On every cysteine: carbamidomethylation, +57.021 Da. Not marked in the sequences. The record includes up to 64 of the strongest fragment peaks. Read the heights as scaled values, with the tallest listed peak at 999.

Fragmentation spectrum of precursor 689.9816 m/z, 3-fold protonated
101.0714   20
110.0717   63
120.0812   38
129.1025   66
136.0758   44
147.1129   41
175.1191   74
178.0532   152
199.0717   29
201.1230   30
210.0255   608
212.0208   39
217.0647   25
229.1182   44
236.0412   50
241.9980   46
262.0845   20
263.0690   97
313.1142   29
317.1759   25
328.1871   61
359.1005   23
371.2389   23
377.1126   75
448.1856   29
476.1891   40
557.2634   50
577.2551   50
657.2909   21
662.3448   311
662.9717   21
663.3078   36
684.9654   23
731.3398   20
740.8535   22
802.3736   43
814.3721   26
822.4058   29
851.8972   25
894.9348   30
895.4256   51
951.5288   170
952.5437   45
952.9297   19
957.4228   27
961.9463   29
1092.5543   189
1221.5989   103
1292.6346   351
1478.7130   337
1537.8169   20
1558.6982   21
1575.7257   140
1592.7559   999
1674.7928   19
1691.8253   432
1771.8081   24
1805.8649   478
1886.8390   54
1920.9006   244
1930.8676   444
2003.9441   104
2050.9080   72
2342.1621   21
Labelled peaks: immonium Q at 101.0714, immonium Y at 136.0758, y1 at 175.1191, b2-CH4SO at 199.0717, b2 at 263.0690, b3-CH4SO at 313.1142, b3-H2O at 359.1005, b3 at 377.1126, y6 at 822.4058, y8 at 1092.5543, y9 at 1221.5989, y10 at 1292.6346, y11 at 1478.7130, y12-NH3 at 1575.7257, y12 at 1592.7559, y13-NH3 at 1674.7928, y13 at 1691.8253, y14 at 1805.8649, y15 at 1920.9006
Call: M(ox)DNVNWAENRYNEIQR - 99%
PTMs: oxidation on M1; Calculated mass: 2066.9228 Da; Share of listed intensity explained: 54%; Bond coverage: 10 of 15; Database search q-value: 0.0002; Precursor neutral mass: 2066.923 Da; Order not fixed by the main ion series: N9-R10, Y11-Q15

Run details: The analysed material came from Acanthamoeba castellanii str. Neff. Conditions of this sample: strain: Neff; material: purified mature cyst walls. Proteins were subjected to digestion with trypsin.